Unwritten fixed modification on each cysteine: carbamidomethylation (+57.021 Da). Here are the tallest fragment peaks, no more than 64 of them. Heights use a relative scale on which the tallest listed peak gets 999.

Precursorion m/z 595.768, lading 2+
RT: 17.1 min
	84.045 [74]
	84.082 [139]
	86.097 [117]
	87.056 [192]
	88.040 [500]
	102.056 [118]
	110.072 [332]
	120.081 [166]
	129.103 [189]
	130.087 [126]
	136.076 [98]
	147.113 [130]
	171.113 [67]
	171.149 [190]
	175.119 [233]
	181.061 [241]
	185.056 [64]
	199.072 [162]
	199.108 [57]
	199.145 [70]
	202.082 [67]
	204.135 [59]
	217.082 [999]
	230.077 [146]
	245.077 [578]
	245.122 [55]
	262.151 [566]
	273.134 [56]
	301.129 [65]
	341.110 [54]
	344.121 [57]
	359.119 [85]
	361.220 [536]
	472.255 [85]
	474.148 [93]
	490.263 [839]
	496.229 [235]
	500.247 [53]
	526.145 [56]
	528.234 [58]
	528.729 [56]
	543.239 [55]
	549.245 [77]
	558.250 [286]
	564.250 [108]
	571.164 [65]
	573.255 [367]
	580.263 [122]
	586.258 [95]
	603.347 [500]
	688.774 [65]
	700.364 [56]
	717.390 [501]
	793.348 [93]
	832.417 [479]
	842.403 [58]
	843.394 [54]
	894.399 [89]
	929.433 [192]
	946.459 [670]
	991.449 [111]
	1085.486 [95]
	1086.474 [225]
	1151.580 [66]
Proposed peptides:
1. DENDNLEVSR - 99%
Formula: C46H75N15O22 | Bonds covered: 8 of 9 | Protein: Serine--tRNA ligase (serS, Q7N6E7) | Protein positions: 116-125 | Measured neutral mass: 1189.521 Da
Annotated peaks:
m/z 84.045: Imm-E-H2O
m/z 86.097: Imm-L/I
m/z 87.056: Imm-N
m/z 88.040: a1
m/z 102.056: Imm-E
m/z 175.119: y1
m/z 202.082: internal ND-CO
m/z 217.082: a2
m/z 230.077: internal ND
m/z 245.077: b2
m/z 245.122: y2-NH3
m/z 262.151: y2
m/z 341.110: b3-H2O
m/z 344.121: internal NDN
m/z 359.119: b3
m/z 361.220: y3
m/z 472.255: y4-H2O
m/z 474.148: b4
m/z 490.263: y4
m/z 571.164: b5-NH3
m/z 603.347: y5
m/z 700.364: y6-NH3
m/z 717.390: y6
m/z 832.417: y7
m/z 929.433: y8-NH3
m/z 946.459: y8

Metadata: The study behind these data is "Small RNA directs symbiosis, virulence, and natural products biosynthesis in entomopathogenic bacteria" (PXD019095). Taxonomy: Photorhabdus laumondii. The protease here was trypsin. The data come from Q Exactive.